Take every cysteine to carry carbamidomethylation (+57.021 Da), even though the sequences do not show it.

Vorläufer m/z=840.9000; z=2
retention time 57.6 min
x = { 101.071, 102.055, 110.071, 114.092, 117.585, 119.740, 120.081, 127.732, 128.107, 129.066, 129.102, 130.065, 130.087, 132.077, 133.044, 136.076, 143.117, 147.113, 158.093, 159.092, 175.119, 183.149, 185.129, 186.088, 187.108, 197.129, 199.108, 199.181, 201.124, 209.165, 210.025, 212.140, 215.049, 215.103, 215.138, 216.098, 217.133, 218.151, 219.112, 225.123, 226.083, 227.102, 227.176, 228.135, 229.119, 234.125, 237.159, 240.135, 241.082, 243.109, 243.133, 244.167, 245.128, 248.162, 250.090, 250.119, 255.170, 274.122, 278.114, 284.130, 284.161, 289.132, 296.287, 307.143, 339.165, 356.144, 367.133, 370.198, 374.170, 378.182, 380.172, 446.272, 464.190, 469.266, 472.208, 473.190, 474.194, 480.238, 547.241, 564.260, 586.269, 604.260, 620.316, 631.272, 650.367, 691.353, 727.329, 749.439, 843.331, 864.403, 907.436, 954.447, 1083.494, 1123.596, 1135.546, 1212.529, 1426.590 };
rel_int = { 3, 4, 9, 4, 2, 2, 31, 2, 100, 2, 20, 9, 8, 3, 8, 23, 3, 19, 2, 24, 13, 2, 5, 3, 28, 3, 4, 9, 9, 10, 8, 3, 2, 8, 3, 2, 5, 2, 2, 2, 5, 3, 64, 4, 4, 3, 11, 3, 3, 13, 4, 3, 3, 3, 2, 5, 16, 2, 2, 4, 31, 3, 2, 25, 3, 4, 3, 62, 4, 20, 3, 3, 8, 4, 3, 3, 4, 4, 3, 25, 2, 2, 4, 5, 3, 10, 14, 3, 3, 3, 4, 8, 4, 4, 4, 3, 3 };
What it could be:
  [+42.0106]-LVDVEELNYWACK (99%)
Modifications: acetylation on the N-terminus | Precursor error: -0.6 ppm | Intensity explained: 64% | Bond coverage: 10 of 12 | Protein match: Long-chain-fatty-acid--CoA ligase 6 (ACSL6, Q9UKU0) | Position in protein: 491-503 | Order not shown by the fragments: L1-V2, L7-N8
Identified fragments: 102.055 immonium E, 128.107 a1, 129.102 y1-H2O, 130.087 y1-NH3, 133.044 immonium C(cam), 136.076 immonium Y, 147.113 y1, 159.092 immonium W, 187.108 int. VD-CO, 201.124 int. VE-CO, 215.103 int. VD, 215.138 int. EL-CO, 225.123 int. EL-H2O, 227.176 a2, 228.135 int. LN, 229.119 int. VE, 237.159 b2-H2O, 243.133 int. EL, 250.119 int. NY-CO, 255.170 b2, 278.114 int. NY, 289.132 y2-H2O, 307.143 y2, 370.198 b3, 378.182 y3, 464.190 int. NYW, 469.266 b4, 473.190 int. DVEE, 564.260 y4, 727.329 y5, 954.447 y7, 1083.494 y8, 1212.529 y9

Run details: The sample derives from Homo sapiens. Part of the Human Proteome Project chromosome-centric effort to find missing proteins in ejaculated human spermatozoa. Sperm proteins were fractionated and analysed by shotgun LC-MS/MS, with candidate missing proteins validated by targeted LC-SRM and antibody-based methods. Recorded for this sample: material: ejaculated spermatozoa. Digested with trypsin. The fragments were produced by HCD.